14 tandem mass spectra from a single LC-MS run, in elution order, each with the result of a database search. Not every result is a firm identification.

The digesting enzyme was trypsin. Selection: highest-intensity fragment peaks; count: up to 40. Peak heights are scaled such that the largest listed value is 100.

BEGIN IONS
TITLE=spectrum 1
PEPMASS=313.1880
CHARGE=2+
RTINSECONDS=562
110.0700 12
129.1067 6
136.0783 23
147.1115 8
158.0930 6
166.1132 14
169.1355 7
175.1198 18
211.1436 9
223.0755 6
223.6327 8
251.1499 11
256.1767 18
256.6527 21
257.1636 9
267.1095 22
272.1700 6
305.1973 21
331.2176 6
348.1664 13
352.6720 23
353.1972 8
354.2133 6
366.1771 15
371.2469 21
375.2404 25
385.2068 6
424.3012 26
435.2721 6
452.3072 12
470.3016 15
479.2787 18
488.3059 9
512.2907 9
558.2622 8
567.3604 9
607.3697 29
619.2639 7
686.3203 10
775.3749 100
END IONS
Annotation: nothing assigned
Possible sequences: not identified

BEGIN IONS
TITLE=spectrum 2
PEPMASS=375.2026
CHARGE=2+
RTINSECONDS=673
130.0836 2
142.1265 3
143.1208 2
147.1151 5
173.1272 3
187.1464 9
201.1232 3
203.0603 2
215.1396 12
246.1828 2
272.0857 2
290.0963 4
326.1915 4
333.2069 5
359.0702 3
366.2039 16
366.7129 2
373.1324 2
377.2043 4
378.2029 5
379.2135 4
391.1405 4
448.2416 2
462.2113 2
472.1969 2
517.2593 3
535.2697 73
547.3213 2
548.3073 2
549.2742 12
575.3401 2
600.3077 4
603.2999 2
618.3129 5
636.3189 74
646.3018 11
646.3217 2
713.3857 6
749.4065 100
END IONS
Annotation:
- y1 +K, 147.1151
- y2 +V, 246.1828
- y3 +S, 333.2069
- y4 +D, 448.2416
- y5 +S, 535.2697
- y6 +T, 636.3189
- b2 +LT, 215.1396
- b6, 603.2999
- y5-H2O, 517.2593
- y6-H2O, 618.3129
- a2, 187.1464
- prec-H2O++, 366.2039
- prec, 749.4065
- internal SDS, 290.0963
Possible sequences:
#1 LTSDSVK: 0.95
Theoretical neutral mass: 748.3967 Da

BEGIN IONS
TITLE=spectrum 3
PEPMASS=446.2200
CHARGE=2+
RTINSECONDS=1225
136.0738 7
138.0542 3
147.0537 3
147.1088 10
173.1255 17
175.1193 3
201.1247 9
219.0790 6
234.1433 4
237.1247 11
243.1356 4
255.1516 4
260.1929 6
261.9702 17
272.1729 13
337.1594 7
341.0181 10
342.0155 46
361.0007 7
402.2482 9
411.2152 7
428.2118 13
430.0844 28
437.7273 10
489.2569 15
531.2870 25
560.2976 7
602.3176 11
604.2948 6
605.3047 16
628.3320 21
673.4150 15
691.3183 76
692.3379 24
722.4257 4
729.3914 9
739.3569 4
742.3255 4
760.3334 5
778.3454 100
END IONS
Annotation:
- y1 +R, 175.1193
- y3 +WQ, 489.2569
- y4 +D, 604.2948
- y5 +S, 691.3183
- y6 +S, 778.3454
- b2 +IS, 201.1247
- y5-H2O++, 337.1594
- y6-H2O, 760.3334
- a2, 173.1255
Possible sequences:
#1 ISSDWQR: 0.85
#2 something else: 0.15
Theoretical neutral mass: 890.4246 Da

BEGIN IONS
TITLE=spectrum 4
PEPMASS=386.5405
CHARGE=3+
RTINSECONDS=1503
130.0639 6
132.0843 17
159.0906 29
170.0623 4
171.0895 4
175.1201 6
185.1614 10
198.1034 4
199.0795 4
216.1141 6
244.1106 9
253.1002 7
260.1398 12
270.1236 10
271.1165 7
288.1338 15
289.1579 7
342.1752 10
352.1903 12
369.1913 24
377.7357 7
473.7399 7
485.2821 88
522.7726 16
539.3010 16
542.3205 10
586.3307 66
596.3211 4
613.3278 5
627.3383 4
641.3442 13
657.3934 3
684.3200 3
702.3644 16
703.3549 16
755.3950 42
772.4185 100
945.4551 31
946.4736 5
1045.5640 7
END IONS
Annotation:
- y5, 539.3010
- y6 +Y, 702.3644
- y8 +GW, 945.4551
- y9++ +V, 522.7726
- a2, 185.1614
- Imm-W, 159.0906
Possible sequences:
#1 IVGWYHTGPK: 0.70
#2 something else: 0.30

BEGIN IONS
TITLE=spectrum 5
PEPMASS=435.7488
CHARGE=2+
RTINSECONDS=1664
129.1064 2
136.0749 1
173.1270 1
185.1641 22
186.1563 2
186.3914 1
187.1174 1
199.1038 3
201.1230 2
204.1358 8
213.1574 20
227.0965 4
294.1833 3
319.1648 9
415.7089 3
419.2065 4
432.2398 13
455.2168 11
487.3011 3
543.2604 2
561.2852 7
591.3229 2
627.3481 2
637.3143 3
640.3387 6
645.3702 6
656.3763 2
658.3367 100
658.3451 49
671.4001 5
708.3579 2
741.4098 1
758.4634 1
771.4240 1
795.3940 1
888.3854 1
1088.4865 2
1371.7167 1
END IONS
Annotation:
- y5, 561.2852
- y6 +P, 658.3367
- y7 +L, 771.4240
- b2 +VL, 213.1574
- y6-H2O, 640.3387
- a2, 185.1641
Possible sequences:
#1 VLPPSTEK: 0.50
#2 something else: 0.50

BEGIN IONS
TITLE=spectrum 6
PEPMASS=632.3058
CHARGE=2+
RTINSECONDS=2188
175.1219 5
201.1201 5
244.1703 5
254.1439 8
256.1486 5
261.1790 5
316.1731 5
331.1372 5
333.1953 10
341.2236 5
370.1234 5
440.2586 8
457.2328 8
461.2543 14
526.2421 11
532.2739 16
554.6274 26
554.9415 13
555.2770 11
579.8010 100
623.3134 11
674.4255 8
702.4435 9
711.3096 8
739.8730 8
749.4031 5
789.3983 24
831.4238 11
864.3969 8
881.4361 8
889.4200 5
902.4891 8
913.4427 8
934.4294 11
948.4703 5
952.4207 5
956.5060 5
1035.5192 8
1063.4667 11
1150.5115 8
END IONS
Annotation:
- y2 +WK, 333.1953
- y3 +Q, 461.2543
- y4 +A, 532.2739
- y7 +EC(+57.02)I, 934.4294
- y8 +E, 1063.4667
- y9 +S, 1150.5115
- b2 +IS, 201.1201
Possible sequences:
#1 ISEEC(+57.02)IAQWK: 0.80
#2 something else: 0.20

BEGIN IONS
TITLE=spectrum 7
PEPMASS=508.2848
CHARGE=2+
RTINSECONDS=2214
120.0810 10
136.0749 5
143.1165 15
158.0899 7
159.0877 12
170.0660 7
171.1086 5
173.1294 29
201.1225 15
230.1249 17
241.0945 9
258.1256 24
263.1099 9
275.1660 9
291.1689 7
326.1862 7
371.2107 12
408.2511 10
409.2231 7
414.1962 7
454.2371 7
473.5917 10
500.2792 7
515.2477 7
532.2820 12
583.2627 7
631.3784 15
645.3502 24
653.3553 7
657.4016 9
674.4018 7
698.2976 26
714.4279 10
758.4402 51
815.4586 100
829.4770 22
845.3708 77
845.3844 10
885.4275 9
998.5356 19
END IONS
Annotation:
- y2 +QK, 275.1660
- y4 +QE, 532.2820
- y5 +L, 645.3502
- y6 +L, 758.4402
- y7 +A, 829.4770
- b2 +WA, 258.1256
- b3 +L, 371.2107
- y4-NH3, 515.2477
- a2, 230.1249
Possible sequences:
#1 WALLQEQK: 0.65
#2 something else: 0.35

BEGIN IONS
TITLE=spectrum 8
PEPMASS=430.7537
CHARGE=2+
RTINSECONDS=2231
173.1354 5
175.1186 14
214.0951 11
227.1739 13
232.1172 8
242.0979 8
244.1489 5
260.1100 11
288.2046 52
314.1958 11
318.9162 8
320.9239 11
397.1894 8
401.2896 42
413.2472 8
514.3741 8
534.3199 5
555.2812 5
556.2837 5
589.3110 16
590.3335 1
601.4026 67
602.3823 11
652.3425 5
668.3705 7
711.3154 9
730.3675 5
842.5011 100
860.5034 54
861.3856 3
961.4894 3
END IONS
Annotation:
- y1 +R, 175.1186
- y2 +L, 288.2046
- y3 +L, 401.2896
- y4 +L, 514.3741
- y5 +S, 601.4026
- b2 +QM, 260.1100
- b2-H2O, 242.0979
- b5-NH3, 556.2837
- b6-H2O, 668.3705
- a2, 232.1172
- prec, 860.5034
Possible sequences:
#1 QMSLLLR: 0.90
Theoretical neutral mass: 859.4950 Da

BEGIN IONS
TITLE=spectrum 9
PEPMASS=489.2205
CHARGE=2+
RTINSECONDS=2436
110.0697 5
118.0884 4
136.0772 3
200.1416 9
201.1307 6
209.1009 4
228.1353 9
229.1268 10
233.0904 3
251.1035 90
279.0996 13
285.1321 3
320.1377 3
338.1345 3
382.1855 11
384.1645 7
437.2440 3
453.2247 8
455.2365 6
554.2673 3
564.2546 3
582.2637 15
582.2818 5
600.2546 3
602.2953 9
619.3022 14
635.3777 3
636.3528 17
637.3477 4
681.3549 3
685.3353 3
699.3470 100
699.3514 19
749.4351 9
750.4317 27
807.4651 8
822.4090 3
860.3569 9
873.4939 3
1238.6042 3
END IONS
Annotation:
- y1 +V, 118.0884
- y5, 602.2953
- y6 +P, 699.3470
- b2 +DY, 279.0996
- b7, 860.3569
- a2, 251.1035
- internal PFH, 382.1855
- internal PFHA, 453.2247
- Imm-H, 110.0697
- Imm-Y, 136.0772
Possible sequences:
#1 DYPFHAEV: 0.90
Theoretical neutral mass: 976.4290 Da

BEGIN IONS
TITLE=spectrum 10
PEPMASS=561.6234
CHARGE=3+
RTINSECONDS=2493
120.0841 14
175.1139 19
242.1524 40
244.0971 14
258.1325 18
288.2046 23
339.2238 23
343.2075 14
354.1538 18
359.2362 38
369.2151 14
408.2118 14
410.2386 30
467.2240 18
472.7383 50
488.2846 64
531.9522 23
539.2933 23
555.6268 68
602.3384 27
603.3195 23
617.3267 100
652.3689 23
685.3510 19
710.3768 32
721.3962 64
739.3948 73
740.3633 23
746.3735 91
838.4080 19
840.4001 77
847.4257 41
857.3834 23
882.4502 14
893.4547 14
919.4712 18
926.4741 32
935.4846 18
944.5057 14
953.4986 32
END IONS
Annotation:
- y2 +LR, 288.2046
- y3 +A, 359.2362
- y4 +E, 488.2846
- y5 +E, 617.3267
- y6 +E, 746.3735
- y7 +T, 847.4257
- y8++ +P, 472.7383
- b4, 410.2386
- b6 +EL, 652.3689
- b7 +S, 739.3948
- y8-H2O, 926.4741
- b7-H2O, 721.3962
- b9-H2O, 919.4712
- prec-H2O+++, 555.6268
- internal LQ, 242.1524
Possible sequences:
#1 APLQELSPTEEEALR: 0.99
Theoretical neutral mass: 1681.8523 Da

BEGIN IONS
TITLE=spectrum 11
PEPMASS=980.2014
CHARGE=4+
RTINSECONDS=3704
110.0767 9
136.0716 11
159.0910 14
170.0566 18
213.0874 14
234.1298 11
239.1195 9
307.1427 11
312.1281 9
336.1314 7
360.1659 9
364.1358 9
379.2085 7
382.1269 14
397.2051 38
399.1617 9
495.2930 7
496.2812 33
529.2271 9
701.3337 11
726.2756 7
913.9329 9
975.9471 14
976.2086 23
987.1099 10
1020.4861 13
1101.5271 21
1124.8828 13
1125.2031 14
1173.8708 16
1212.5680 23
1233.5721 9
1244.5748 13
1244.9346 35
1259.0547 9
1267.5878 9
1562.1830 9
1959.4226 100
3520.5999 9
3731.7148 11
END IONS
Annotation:
- y3 +YSK, 397.2051
- y4 +V, 496.2812
- y9, 1101.5271
- y11++ +HY, 701.3337
- y24+++, 987.1099
- y29+++, 1173.8708
- y31 +PD, 3731.7148
- y31+++, 1244.5748
- b3 +WPD, 399.1617
- b15++, 913.9329
- b21++, 1259.0547
- prec-NH3++++, 975.9471
- Imm-W, 159.0910
Possible sequences:
#1 WPDFNTVVIRPQEEDMTDDLDHYNNTYLVYSK: 0.90
Theoretical neutral mass: 3916.7890 Da

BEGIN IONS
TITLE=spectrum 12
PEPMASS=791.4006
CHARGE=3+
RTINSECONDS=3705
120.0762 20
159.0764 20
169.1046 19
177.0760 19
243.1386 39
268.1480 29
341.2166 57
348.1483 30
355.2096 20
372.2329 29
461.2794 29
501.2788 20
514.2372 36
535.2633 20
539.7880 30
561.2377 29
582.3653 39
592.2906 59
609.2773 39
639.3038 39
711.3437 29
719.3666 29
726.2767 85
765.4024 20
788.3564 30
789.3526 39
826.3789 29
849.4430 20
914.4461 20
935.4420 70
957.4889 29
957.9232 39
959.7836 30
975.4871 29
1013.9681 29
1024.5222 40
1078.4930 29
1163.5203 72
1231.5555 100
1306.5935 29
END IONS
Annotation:
- y4, 535.2633
- y5 +G, 592.2906
- y8 +EVD, 935.4420
- y10 +DL, 1163.5203
- b3 +QLV, 341.2166
- y7-H2O, 788.3564
- y7-NH3, 789.3526
Possible sequences:
#1 QLVPQC(+57.02)GLTVIDLEVDGTC(+57.02)VR: 0.90
Theoretical neutral mass: 2371.1876 Da

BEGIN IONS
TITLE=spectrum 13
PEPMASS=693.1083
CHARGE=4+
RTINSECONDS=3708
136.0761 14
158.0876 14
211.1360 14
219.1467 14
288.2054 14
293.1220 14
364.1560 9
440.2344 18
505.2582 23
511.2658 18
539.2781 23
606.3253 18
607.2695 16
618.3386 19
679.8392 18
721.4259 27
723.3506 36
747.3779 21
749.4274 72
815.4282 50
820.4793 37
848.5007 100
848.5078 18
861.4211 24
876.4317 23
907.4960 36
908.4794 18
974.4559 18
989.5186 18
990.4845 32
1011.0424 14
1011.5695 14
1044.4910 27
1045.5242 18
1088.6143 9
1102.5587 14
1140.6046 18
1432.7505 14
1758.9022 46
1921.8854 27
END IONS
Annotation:
- y5, 505.2582
- y9, 907.4960
- y12++ +WQH, 679.8392
- y13++ +S, 723.3506
- y15++ +AL, 815.4282
- y16 +E, 1758.9022
- b7, 749.4274
- b8 +V, 848.5007
- b9 +Y, 1011.5695
- b10 +E, 1140.6046
- b11++ +A, 606.3253
- b6-H2O, 618.3386
- Imm-Y, 136.0761
Possible sequences:
#1 RPEGVPLVYEALSWQHGVFVGAAMR: 0.90
Theoretical neutral mass: 2768.4221 Da

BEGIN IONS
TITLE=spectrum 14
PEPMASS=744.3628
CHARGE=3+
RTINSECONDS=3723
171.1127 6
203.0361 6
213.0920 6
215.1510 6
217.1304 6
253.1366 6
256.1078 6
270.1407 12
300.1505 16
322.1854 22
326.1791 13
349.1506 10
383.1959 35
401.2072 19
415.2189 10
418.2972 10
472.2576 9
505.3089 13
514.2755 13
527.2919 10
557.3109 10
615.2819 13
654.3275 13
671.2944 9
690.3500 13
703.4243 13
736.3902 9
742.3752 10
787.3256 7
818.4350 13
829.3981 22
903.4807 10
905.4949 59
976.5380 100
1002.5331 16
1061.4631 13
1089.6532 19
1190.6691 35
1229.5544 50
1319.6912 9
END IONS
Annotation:
- y2 +FR, 322.1854
- y7, 829.3981
- y9 +TM, 1061.4631
- y11 +PA, 1229.5544
- y11++, 615.2819
- b3 +LEG, 300.1505
- b6 +GVA, 527.2919
- b7 +Y, 690.3500
- b10 +NVV, 1002.5331
- internal AYN, 349.1506
Possible sequences:
#1 LEGGVAYNVVPATMSASFDFR: 0.90
Theoretical neutral mass: 2230.0729 Da